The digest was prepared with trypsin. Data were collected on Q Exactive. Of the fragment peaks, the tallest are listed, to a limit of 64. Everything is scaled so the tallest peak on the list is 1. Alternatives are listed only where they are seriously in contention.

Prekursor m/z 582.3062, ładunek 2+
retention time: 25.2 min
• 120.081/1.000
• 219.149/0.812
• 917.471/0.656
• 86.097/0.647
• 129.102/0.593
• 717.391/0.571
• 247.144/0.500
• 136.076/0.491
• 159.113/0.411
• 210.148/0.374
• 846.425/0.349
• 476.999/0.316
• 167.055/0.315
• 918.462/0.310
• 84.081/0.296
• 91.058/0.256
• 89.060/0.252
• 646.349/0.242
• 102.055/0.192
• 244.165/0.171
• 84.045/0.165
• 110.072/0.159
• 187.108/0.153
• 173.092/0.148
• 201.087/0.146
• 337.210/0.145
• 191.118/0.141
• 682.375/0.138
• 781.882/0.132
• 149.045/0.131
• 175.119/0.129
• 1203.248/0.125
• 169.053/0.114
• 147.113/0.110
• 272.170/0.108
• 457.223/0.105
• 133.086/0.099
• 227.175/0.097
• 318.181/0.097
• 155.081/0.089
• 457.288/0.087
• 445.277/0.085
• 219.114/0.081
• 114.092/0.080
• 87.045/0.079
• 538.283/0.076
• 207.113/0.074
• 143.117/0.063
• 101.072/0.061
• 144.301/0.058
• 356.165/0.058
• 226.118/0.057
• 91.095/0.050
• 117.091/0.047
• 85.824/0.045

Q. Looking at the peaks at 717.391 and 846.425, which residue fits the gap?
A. The separation is 129.034, consistent with glutamate (E) at residue mass 129.043.

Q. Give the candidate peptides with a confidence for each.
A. VFAEASNGQIK
Estimated confidence: 99%

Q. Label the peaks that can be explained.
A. 147.113 is y(1) +K, 445.277 is y(4) +GQI, 646.349 is y(6) +SN, 717.391 is y(7) +A, 846.425 is y(8) +E, 917.471 is y(9) +A, 247.144 is b(2) +VF, 318.181 is b(3) +A, 129.102 is y(1)-H2O, 219.149 is a(2), 173.092 is int AE-CO, 191.118 is int FA-CO, 201.087 is int AE, 219.114 is int FA, 84.045 is E-H2O immonium, 84.081 is K-NH3 immonium, 86.097 is L/I immonium, 101.072 is Q immonium, 102.055 is E immonium, 120.081 is F immonium

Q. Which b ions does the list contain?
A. b2 and b3.